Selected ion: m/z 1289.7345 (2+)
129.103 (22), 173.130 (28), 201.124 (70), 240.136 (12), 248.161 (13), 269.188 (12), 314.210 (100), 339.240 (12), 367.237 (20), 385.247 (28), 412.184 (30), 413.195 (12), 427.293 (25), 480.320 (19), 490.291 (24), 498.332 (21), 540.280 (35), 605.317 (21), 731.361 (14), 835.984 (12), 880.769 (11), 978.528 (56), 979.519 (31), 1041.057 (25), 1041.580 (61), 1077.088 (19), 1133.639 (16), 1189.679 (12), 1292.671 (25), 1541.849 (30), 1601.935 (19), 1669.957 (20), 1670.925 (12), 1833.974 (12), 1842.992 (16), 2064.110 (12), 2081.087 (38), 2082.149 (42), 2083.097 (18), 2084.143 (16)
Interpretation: SLLLAPAAGDKPQPIKPYIDELTK (90%)
Molecular formula: C119H196N28O35 | Precursor error: +4.9 ppm | Matched intensity: 59% | Backbone bonds with an ion: 10 of 23 | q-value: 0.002 | Protein match: MICOS complex subunit MIC60 (MIC60, Q5A044) | Organism: Candida albicans
Peak assignments:
129.103 22 y1-H2O
173.130 28 a2
201.124 70 b2
240.136 12 APA internal
248.161 13 y2
269.188 12 unknown
314.210 100 b3
339.240 12 PIK internal
367.237 20 unknown
385.247 28 unknown
412.184 30 PAAGD internal
413.195 12 unknown
427.293 25 b4
480.320 19 b5-H2O
490.291 24 y4
498.332 21 b5
540.280 35 PAAGDK internal
605.317 21 y5
731.361 14 PYIDEL internal
835.984 12 unknown
880.769 11 unknown
978.528 56 y8
979.519 31 unknown
1041.057 25 y19 2+
1041.580 61 unknown
1077.088 19 unknown
1133.639 16 unknown
1189.679 12 y22 2+
1292.671 25 unknown
1541.849 30 y13
1601.935 19 unknown
1669.957 20 y14
1670.925 12 unknown
1833.974 12 unknown
1842.992 16 unknown
2064.110 12 y19-NH3
2081.087 38 unknown
2082.149 42 unknown
2083.097 18 unknown
2084.143 16 unknown

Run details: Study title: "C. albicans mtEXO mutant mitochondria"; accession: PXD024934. Species of origin: Candida albicans. Recorded for this sample: material: isolated mitochondria; extract: FASP trypsin digest. For digestion, trypsin was used. The measurements used LTQ Orbitrap Elite as the mass spectrometer and HCD for fragmentation.